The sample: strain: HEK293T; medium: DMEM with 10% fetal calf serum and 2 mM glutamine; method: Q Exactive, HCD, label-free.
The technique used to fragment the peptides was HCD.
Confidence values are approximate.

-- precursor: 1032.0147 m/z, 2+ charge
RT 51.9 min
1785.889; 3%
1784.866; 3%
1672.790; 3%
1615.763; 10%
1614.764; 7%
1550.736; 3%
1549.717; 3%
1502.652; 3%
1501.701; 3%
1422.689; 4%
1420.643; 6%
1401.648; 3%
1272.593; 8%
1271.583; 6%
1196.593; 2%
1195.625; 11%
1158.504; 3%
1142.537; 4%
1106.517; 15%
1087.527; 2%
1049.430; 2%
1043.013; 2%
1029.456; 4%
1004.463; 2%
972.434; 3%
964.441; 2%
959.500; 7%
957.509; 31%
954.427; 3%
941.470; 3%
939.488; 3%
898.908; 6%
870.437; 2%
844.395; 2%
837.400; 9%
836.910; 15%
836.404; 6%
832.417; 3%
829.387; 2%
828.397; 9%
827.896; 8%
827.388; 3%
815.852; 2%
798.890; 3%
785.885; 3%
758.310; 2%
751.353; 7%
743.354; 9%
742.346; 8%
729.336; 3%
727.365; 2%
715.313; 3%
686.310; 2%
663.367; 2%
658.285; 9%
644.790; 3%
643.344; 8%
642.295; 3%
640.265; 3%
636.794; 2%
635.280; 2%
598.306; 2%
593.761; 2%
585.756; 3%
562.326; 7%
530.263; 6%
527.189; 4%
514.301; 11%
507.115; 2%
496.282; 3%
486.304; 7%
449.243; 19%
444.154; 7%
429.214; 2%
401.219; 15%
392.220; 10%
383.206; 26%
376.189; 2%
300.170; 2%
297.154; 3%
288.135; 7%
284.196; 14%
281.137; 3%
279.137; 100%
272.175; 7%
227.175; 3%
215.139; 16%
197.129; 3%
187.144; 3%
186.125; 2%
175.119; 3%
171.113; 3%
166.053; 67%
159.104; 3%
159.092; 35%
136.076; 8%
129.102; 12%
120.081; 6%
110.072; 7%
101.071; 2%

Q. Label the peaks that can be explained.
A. {"y(1) +M(+15.99)": 166.053, "y(2) +L": 279.137, "y(3) +L": 392.220, "y(4) +G": 449.243, "y(5) +I": 562.326, "y(6) +T": 663.367, "y(10)": 1106.517, "y(14)": 1549.717, "b(2) +IT": 215.139, "b(3) +W": 401.219, "b(4) +I": 514.301, "b(5) +E": 643.344, "b(8) +GKE": 957.509, "b(13)": 1501.701, "b(13)^2": 751.353, "b(14) +I": 1614.764, "b(15)^2 +G": 836.404, "b(16) +L": 1784.866, "b(2)-H2O": 197.129, "b(3)-H2O": 383.206, "b(8)-H2O": 939.488, "b(13)-H2O^2": 742.346, "b(14)-H2O^2": 798.890, "b(15)-H2O^2": 827.388, "b(15)-NH3^2": 827.896, "a(2)": 187.144, "a(4)": 486.304, "internal IG": 171.113, "internal GK": 186.125, "internal LL": 227.175, "internal WI-CO": 272.175, "internal IGL": 284.196, "internal TW": 288.135, "internal WI": 300.170, "internal WIE": 429.214, "internal EPGC(+57.02)": 444.154, "internal TWIE": 530.263, "internal PGC(+57.02)ETI": 658.285, "imm(W)": 159.092, "b(15)-NH3^2 iso1": 828.397, "b(14) iso1": 1615.763}

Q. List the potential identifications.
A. ITWIEGKEPGC(+57.02)ETIGLLM(+15.99) [very strong, 99%]

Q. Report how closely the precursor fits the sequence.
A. We calculate m/z 1032.0130, so the error is +1.6 ppm.